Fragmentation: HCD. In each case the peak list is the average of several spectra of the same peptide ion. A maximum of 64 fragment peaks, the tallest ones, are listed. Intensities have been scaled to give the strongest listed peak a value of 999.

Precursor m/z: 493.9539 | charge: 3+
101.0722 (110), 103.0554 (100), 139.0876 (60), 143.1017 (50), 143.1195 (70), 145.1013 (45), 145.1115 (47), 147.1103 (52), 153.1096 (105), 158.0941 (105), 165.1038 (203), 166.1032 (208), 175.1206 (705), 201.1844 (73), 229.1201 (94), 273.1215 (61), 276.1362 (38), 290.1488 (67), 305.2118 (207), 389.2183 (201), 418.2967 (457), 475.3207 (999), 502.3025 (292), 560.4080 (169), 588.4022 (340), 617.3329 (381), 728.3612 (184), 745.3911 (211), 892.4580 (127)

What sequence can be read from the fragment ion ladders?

The precursor ion (m/z 493.9539, charge 3+) has a neutral mass of 1478.840 Da.

y series from the C-terminal end, starting value H2O + H+ (19.018):
y1 175.1206: +156.1028 = R
y2 290.1488: +115.0282 = D
y3 389.2183: +99.0695 = V
y4 502.3025: +113.0842 = L/I
y5 617.3329: +115.0304 = D
y6 745.3911: +128.0582 = Q
y7 892.4580: +147.0669 = F
From the final y ion to the full peptide (MH+): 587.39 = an unread stretch

The b series goes from the N-terminus, and its starting value is a proton (1.007):
b1 418.2967: +417.2894 = L/I with the terminal +304.21
b2 475.3207: +57.0240 = G
b3 588.4022: +113.0815 = L/I

Matched to [iTRAQ8plex]-IGIFQDLVDR, 1478.840 Da calc. The steps do not tell L from I, so the letters chosen there are not shown by the ladders.

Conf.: 99%
Explained peaks: 101.0722 is imm Q, 158.0941 is y1-NH3, 175.1206 is y1, 229.1201 is int. DL, 273.1215 is y2-NH3, 276.1362 is int. FQ, 290.1488 is y2, 305.2118 is intact tag, 389.2183 is y3, 418.2967 is b1, 475.3207 is b2, 502.3025 is y4, 560.4080 is a3, 588.4022 is b3, 617.3329 is y5, 728.3612 is y6-NH3, 745.3911 is y6, 892.4580 is y7